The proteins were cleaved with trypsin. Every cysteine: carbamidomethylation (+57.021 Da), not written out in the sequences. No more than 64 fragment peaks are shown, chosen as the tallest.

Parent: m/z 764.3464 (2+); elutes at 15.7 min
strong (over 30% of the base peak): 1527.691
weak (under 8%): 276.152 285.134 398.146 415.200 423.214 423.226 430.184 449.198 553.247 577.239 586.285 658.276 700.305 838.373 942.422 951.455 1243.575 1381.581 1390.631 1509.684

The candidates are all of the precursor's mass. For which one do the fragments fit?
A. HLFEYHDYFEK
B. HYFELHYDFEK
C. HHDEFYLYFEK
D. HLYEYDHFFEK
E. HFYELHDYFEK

E
Matches among the b and y ions: 8 for A, 8 for B, 7 for C, 5 for D and 12 for E.

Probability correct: 99%
Marked peaks: {"y2": 276.15, "b2": 285.13, "y3": 423.23, "b3-H2O": 430.18, "b8(2+)": 553.25, "b4": 577.24, "y4": 586.29, "y6": 838.37, "b7": 942.42, "y7": 951.46, "y9": 1243.58, "b10": 1381.58, "y10": 1390.63, "parent": 1527.69}